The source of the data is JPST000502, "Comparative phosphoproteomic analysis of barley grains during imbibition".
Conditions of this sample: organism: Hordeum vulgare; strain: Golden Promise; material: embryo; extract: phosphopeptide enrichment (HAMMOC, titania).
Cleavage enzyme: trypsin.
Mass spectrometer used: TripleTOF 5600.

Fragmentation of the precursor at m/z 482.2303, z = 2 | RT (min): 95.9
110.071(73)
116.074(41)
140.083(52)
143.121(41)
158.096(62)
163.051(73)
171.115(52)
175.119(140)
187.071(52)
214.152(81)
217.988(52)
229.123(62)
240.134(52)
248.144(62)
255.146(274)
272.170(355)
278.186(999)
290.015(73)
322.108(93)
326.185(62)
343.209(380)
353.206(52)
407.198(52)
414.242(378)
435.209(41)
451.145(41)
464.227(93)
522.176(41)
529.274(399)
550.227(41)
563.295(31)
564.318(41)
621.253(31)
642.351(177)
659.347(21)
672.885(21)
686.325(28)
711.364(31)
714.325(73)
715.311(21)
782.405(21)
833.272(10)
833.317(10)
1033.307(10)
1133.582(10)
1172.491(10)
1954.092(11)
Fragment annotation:
175.119: y1+ +R
272.170: y2+ +P
343.209: y3+ +A
414.242: y4+ +A
529.274: y5+ +D
642.351: y6+ +L
171.115: b2+ +VA
322.108: b3+ +C(triox)
550.227: b5+ +LD
621.253: b6+ +A
255.146: y2-NH3+
326.185: y3-NH3+
187.071: int. DA
240.134: int. AAP
Candidate peptides: {"VAC(triox)LDAAPR": 0.90}
Molecular formula: C38H66N12O15S
Monoisotopic mass: 962.4491 Da
Matched intensity: 51%
Neutral mass: 962.446 Da